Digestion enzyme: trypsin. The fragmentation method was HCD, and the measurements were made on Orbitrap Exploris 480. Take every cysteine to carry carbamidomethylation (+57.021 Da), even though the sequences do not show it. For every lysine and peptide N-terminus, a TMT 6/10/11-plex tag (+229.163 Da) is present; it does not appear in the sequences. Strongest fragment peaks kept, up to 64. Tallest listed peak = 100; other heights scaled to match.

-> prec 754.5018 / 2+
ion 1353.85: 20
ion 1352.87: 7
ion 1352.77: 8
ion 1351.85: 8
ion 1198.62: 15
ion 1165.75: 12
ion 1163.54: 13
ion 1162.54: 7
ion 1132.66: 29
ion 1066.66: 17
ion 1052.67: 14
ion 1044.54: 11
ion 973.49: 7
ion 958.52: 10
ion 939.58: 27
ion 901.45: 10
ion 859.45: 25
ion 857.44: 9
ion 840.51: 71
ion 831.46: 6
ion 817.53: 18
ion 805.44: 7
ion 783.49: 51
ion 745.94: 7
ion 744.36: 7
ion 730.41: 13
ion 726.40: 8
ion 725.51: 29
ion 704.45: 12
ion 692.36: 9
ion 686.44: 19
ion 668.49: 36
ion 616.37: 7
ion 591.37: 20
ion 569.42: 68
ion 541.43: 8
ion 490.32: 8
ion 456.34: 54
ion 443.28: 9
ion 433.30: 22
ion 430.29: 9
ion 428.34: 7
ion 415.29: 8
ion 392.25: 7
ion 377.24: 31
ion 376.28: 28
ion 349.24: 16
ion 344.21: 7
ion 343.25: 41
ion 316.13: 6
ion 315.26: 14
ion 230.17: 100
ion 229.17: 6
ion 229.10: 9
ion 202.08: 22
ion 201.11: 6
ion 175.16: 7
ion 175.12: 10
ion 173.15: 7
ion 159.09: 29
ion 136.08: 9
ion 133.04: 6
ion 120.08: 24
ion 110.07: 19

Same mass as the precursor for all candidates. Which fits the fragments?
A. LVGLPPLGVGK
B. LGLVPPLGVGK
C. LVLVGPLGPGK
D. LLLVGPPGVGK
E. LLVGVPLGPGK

Option: D; peptide: LLLVGPPGVGK.

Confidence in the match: almost certain
Ion assignments: {"230.17": "whole tag", "315.26": "a1", "343.25": "b1", "376.28": "y1", "392.25": "y6^2+", "415.29": "y2-H2O", "428.34": "a2", "433.30": "y2", "456.34": "b2", "541.43": "a3", "569.42": "b3", "668.49": "b4", "686.44": "y5", "725.51": "b5", "783.49": "y6", "840.51": "y7", "939.58": "y8", "1052.67": "y9", "1165.75": "y10"}